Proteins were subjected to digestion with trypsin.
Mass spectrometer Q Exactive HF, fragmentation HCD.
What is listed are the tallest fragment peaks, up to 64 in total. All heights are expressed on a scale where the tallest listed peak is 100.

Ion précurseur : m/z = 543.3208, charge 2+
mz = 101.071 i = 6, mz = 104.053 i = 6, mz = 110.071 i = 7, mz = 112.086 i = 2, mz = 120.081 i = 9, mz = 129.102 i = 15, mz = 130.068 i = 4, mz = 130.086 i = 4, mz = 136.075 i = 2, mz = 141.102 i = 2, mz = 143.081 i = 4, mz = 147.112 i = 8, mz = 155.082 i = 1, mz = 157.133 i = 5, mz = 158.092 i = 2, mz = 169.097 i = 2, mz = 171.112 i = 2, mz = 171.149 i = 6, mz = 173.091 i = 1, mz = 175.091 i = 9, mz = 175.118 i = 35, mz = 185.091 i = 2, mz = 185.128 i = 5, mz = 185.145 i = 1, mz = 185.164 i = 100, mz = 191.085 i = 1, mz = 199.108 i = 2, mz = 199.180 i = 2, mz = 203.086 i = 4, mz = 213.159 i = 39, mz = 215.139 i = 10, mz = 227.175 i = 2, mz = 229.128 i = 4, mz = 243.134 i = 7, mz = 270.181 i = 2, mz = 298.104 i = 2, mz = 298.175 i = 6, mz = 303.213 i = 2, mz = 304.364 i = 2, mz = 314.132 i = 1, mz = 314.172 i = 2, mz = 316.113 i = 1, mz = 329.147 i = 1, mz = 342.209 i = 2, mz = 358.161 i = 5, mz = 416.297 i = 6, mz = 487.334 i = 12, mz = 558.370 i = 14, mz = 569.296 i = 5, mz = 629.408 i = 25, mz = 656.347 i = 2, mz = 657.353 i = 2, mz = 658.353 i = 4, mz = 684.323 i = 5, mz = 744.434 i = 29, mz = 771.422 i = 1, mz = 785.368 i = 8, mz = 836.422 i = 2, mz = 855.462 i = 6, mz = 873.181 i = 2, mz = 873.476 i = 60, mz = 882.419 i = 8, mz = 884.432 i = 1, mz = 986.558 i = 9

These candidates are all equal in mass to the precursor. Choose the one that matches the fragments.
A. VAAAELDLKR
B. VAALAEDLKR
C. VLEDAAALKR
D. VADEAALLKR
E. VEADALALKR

C.

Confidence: firm
Identified fragments: y1 (175.118), y2 (303.213), y3 (416.297), y4 (487.334), y5 (558.370), y6 (629.408), y7 (744.434), y8 (873.476), y9 (986.558), b2 (213.159), y1-NH3 (158.092), y8-H2O (855.462), a2 (185.164), int. AA (143.081), int. AL-CO (157.133), int. AL (185.128), int. LE-CO (215.139), int. LE (243.134), int. EDA-H2O (298.104), int. EDA (316.113), int. DAAA (329.147), int. LED (358.161), Imm-R-NH3 (112.086)